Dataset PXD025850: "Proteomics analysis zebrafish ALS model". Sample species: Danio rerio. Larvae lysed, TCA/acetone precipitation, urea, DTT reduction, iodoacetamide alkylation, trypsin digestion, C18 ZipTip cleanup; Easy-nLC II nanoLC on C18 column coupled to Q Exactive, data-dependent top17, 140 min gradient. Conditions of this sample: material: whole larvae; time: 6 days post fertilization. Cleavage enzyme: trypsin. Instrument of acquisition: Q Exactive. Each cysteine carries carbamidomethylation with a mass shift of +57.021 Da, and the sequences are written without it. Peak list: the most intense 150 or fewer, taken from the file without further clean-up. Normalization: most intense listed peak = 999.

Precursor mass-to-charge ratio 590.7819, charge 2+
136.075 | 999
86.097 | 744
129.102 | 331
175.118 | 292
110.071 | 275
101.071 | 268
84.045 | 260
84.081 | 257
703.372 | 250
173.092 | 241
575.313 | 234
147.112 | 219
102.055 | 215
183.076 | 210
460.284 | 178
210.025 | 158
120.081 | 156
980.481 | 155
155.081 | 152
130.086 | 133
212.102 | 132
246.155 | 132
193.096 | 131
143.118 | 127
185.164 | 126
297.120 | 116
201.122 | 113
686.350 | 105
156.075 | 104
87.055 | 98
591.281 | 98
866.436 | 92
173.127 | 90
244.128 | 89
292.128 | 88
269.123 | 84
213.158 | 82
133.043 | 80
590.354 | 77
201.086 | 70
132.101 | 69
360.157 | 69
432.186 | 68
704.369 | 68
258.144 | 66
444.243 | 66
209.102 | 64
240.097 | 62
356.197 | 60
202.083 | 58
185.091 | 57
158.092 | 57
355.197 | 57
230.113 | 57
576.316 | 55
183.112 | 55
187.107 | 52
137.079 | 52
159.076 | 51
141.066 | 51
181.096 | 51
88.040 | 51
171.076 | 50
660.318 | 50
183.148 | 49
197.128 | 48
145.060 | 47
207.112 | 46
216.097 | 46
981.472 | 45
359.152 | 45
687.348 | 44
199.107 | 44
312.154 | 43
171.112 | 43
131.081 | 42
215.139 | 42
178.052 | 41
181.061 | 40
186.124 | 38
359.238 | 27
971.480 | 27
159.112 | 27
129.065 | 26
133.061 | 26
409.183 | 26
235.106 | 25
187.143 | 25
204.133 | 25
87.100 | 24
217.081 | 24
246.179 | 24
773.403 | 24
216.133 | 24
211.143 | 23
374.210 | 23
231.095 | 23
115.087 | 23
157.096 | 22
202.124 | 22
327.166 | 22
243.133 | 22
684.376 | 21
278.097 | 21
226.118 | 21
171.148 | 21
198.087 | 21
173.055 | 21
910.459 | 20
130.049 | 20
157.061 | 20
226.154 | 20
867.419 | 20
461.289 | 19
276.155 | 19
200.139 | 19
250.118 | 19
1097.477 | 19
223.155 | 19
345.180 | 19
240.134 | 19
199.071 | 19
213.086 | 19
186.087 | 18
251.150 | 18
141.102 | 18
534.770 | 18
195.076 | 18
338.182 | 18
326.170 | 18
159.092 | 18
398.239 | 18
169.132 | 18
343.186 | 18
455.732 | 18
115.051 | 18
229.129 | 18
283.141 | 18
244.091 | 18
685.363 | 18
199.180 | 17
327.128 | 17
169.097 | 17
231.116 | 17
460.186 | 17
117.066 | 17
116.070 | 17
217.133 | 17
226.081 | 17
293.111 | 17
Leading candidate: EAGGYQDTIAR
Assignment confidence: confident, 99%
Modifications: none
Monoisotopic mass: 1179.5520 Da
Bonds covered: 8 of 10
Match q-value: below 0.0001
Order taken from the database: E1-A2
Peak annotations: y(1) 175.118 | y(2) 246.155 | y(3) 359.238 | y(4) 460.284 | y(5) 575.313 | y(6) 703.372 | y(7) 866.436 | y(9) 980.481 | b(2) 201.086 | y(1)-NH3 158.092 | y(2)-NH3 229.129 | y(6)-H2O 685.363 | y(6)-NH3 686.350 | y(6)-H2O++ 343.186 | b(2)-H2O 183.076 | b(3)-H2O 240.097 | b(4)-H2O 297.120 | b(5)-H2O 460.186 | a(1) 102.055 | a(2) 173.092 | a(3) 230.113 | int(GG-CO) 87.055 | int(GG) 115.051 | int(AG) 129.065 | int(AGG) 186.087 | int(TI-CO) 187.143 | int(TI-H2O) 197.128 | int(DT-H2O) 199.071 | int(TI) 215.139 | int(QD-CO) 216.097 | int(DT) 217.081 | int(QD) 244.091 | int(YQ) 292.128 | imm. E-H2O 84.045 | imm. L/I 86.097 | imm. D 88.040 | imm. Q 101.071 | imm. Y 136.075 | imm. L/I 13C 87.100 | imm. Y 13C 137.079 | a(3) 13C 231.116 | y(4) 13C 461.289 | y(5) 13C 576.316 | y(6)-NH3 13C 687.348 | y(6) 13C 704.369